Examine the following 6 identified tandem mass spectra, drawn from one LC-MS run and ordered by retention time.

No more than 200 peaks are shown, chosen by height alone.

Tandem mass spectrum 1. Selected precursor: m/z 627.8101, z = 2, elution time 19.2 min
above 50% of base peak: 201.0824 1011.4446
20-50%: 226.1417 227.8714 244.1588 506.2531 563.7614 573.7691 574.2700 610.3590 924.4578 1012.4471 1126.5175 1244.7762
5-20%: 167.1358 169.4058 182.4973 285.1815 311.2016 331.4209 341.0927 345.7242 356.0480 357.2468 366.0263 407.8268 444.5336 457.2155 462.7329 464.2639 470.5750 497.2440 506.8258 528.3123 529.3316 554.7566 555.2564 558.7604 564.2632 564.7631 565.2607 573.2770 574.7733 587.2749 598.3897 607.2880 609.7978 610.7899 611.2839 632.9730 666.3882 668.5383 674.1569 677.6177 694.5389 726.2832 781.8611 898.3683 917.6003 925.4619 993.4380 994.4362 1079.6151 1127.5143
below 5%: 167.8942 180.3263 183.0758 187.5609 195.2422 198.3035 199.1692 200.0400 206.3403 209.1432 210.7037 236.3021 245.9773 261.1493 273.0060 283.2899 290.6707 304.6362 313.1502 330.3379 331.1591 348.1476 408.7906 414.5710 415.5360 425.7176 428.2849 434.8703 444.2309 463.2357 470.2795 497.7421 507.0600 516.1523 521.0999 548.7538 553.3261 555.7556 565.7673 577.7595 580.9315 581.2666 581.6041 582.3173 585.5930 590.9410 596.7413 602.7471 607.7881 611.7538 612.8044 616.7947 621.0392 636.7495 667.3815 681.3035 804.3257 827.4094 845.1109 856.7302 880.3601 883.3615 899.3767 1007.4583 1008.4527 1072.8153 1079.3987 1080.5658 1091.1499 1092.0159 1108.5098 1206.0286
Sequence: KDSPC[+58.0055]HTALPK
Reliability: 90%
Organism: Bombyx mori
Fragment assignments: 357.2468 = y3; 428.2849 = y4; 529.3316 = y5; 666.3882 = y6; 827.4094 = y7; 924.4578 = y8; 462.7329 = y8²⁺; 506.2531 = y9²⁺; 1126.5175 = y10; 563.7614 = y10²⁺; 331.1591 = b3; 726.2832 = b6; 898.3683 = b8; 1011.4446 = b9; 1108.5098 = b10; 554.7566 = b10²⁺; 497.2440 = y9-H2O²⁺; 313.1502 = b3-H2O; 880.3601 = b8-H2O; 993.4380 = b9-H2O; 681.3035 = PC[+58.0055]HTAL internal; 463.2357 = y8²⁺ M+1; 497.7421 = y9-H2O²⁺ M+1; 555.2564 = b10²⁺ M+1; 555.7556 = b10²⁺ M+2; 564.2632 = y10²⁺ M+1; 564.7631 = y10²⁺ M+2; 565.2607 = y10²⁺ M+3; 899.3767 = b8 M+1; 925.4619 = y8 M+1; 994.4362 = b9-H2O M+1; 1012.4471 = b9 M+1; 1127.5143 = y10 M+1

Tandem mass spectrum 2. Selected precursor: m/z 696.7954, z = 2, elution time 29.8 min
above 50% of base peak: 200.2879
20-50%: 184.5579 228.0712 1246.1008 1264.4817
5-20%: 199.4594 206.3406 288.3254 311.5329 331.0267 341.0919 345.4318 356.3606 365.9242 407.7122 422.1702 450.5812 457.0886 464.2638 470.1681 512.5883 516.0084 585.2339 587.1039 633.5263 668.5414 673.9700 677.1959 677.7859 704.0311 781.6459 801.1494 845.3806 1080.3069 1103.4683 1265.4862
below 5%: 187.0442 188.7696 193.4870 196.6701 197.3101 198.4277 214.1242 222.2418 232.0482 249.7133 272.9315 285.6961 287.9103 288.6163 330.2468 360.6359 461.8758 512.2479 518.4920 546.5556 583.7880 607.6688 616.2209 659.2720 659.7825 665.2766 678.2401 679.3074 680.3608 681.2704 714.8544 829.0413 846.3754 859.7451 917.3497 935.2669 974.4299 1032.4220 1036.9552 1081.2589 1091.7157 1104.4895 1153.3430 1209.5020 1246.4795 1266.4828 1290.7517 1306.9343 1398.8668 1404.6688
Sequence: KC[+58.0055]EEFIYGGC[+58.0055]K
Reliability: 90%
Fragment assignments: 422.1702 = y4; 585.2339 = y5; 845.3806 = y7; 974.4299 = y8; 1103.4683 = y9; 1264.4817 = y10; 1246.4795 = b10; 678.2401 = b5-NH3; 1265.4862 = y10 M+1; 1266.4828 = y10 M+2

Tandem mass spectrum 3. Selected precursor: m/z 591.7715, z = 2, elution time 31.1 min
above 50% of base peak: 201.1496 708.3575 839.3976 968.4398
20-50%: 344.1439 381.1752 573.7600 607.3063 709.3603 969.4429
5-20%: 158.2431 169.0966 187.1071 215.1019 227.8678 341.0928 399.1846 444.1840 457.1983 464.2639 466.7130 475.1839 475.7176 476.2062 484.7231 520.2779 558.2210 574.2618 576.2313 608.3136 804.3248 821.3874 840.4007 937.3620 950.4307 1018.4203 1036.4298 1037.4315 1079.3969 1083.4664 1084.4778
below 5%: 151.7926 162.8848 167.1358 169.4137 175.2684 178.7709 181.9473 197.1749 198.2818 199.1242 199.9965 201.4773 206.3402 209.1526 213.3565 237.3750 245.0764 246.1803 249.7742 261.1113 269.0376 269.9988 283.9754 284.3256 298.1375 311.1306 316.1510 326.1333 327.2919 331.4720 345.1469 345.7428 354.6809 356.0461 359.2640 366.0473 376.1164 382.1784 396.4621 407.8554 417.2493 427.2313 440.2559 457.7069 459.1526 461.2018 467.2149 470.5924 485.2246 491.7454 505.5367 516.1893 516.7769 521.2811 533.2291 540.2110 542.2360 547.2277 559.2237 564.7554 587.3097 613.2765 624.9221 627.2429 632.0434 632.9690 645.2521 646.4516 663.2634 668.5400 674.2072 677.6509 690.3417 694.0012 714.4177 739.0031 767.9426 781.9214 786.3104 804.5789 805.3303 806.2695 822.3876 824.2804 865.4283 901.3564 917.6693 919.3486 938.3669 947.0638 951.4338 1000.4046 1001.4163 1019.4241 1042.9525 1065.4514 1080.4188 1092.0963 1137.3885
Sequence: VDEMTSC[+58.0055]IVK
Reliability: 90%
Organism: Bombyx mori
Fragment assignments: 246.1803 = y2; 359.2640 = y3; 520.2779 = y4; 607.3063 = y5; 708.3575 = y6; 354.6809 = y6²⁺; 839.3976 = y7; 968.4398 = y8; 484.7231 = y8²⁺; 1083.4664 = y9; 542.2360 = y9²⁺; 215.1019 = b2; 344.1439 = b3; 475.1839 = b4; 576.2313 = b5; 663.2634 = b6; 824.2804 = b7; 937.3620 = b8; 1036.4298 = b9; 690.3417 = y6-H2O; 821.3874 = y7-H2O; 950.4307 = y8-H2O; 475.7176 = y8-H2O²⁺; 476.2062 = y8-NH3²⁺; 1065.4514 = y9-H2O; 533.2291 = y9-H2O²⁺; 326.1333 = b3-H2O; 558.2210 = b5-H2O; 645.2521 = b6-H2O; 806.2695 = b7-H2O; 919.3486 = b8-H2O; 1018.4203 = b9-H2O; 187.1071 = a2; 316.1510 = a3; 245.0764 = DE internal; 376.1164 = DEM internal; 461.2018 = SC[+58.0055]IV internal; 345.1469 = b3 M+1; 485.2246 = y8²⁺ M+1; 521.2811 = y4 M+1; 559.2237 = b5-H2O M+1; 608.3136 = y5 M+1; 709.3603 = y6 M+1; 822.3876 = y7-H2O M+1; 840.4007 = y7 M+1; 938.3669 = b8 M+1; 951.4338 = y8-H2O M+1; 969.4429 = y8 M+1; 1019.4241 = b9-H2O M+1; 1037.4315 = b9 M+1; 1084.4778 = y9 M+1

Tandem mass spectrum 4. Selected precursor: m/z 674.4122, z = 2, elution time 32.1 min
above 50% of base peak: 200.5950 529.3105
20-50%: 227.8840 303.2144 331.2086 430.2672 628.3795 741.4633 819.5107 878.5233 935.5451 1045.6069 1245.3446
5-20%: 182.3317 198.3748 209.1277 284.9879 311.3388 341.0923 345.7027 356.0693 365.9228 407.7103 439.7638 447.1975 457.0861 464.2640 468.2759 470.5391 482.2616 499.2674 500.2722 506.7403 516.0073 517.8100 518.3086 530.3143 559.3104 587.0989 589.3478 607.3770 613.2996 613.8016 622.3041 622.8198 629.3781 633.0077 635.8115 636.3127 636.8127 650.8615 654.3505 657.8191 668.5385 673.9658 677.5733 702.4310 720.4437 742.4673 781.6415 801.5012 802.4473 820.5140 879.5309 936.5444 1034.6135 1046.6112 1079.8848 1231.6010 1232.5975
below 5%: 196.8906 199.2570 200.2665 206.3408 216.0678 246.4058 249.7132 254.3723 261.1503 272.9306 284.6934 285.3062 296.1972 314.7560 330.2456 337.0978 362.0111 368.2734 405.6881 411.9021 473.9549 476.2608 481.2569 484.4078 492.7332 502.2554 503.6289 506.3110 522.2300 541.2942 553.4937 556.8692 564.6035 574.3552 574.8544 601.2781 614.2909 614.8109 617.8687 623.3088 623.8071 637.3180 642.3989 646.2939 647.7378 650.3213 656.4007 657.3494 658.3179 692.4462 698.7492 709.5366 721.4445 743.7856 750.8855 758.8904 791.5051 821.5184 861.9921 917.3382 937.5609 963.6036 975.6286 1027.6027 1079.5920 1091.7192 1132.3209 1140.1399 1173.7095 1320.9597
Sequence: LSIVGHLVPEKR
Reliability: 90%
Formula: C61H106N18O16
Theoretical neutral mass: 1346.8034 Da
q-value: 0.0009
Fragment assignments: 303.2144 = y2; 529.3105 = y4; 628.3795 = y5; 741.4633 = y6; 878.5233 = y7; 439.7638 = y7²⁺; 935.5451 = y8; 468.2759 = y8²⁺; 1034.6135 = y9; 517.8100 = y9²⁺; 574.3552 = y10²⁺; 617.8687 = y11²⁺; 720.4437 = b7; 819.5107 = b8; 1045.6069 = b10; 1173.7095 = b11; 296.1972 = b3-H2O; 589.3478 = b6-H2O; 702.4310 = b7-H2O; 801.5012 = b8-H2O; 1027.6027 = b10-H2O; 692.4462 = a7; 518.3086 = y9²⁺ M+1; 530.3143 = y4 M+1; 574.8544 = y10²⁺ M+1; 629.3781 = y5 M+1; 721.4445 = b7 M+1; 742.4673 = y6 M+1; 820.5140 = b8 M+1; 821.5184 = b8 M+2; 879.5309 = y7 M+1; 936.5444 = y8 M+1; 1046.6112 = b10 M+1

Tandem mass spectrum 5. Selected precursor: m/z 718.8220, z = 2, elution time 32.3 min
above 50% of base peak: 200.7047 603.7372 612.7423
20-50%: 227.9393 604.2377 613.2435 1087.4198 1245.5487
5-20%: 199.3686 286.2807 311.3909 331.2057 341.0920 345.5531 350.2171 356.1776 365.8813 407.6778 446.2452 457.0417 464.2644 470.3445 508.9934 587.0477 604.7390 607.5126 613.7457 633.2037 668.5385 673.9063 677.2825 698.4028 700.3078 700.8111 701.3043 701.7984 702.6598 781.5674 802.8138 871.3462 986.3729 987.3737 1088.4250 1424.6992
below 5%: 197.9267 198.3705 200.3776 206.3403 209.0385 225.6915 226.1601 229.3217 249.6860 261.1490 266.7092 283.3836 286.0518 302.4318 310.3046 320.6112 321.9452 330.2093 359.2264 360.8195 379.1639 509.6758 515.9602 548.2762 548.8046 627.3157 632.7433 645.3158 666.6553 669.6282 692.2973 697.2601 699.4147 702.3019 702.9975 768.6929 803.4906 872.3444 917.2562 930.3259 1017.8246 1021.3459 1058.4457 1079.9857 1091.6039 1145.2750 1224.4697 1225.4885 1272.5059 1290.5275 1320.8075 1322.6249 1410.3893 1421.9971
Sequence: LVHTDFSEEAC[+58.0055]K
Reliability: 90%
Organism: Bombyx mori
Fragment assignments: 379.1639 = y3; 871.3462 = y7; 986.3729 = y8; 1087.4198 = y9; 1224.4697 = y10; 612.7423 = y10²⁺; 350.2171 = b3; 1290.5275 = b11; 603.7372 = y10-H2O²⁺; 548.2762 = b5-H2O; 1272.5059 = b11-H2O; 604.2377 = y10-H2O²⁺ M+1; 604.7390 = y10-H2O²⁺ M+2; 613.2435 = y10²⁺ M+1; 613.7457 = y10²⁺ M+2; 872.3444 = y7 M+1; 987.3737 = y8 M+1; 1088.4250 = y9 M+1

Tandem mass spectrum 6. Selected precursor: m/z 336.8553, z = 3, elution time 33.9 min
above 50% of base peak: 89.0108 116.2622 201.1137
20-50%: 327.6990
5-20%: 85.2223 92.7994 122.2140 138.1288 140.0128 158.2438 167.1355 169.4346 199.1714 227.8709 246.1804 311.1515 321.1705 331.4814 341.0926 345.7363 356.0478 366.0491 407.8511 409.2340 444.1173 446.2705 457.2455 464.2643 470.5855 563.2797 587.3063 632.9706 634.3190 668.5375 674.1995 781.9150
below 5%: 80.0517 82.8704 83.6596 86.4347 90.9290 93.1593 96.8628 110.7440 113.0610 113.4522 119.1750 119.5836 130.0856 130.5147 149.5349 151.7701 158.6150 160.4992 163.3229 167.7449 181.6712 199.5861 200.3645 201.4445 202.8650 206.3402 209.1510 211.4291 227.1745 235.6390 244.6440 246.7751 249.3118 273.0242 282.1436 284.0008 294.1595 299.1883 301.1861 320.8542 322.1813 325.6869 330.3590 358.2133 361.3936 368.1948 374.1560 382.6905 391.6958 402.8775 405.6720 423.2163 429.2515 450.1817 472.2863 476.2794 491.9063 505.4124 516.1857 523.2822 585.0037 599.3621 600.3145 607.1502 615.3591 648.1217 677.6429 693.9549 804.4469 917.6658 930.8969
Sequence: LIMAGNYVK
Reliability: 90%
Formula: C46H77N11O12S
Theoretical neutral mass: 1007.5474 Da
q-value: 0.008
Fragment assignments: 246.1804 = y2; 523.2822 = y4; 391.6958 = y7²⁺; 227.1745 = b2; 358.2133 = b3; 429.2515 = b4; 600.3145 = b6; 130.0856 = y1-NH3; 563.2797 = y5-NH3; 282.1436 = y5-NH3²⁺; 634.3190 = y6-NH3

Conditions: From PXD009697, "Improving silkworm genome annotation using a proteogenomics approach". Species sampled: Bombyx mori. Proteogenomic reannotation of the silkworm genome using about 9.8 million mass spectra pooled from earlier proteomics analyses of many silkworm tissues (silk glands, gonads, head, brain, endocrine glands, hemolymph, fat body, embryo) of domestic silkworm and posterior silk gland of wild silkworm. Spectra were searched to find new genes, splice variants and corrected gene models. The proteins were cleaved with trypsin. These spectra were measured on LTQ Orbitrap.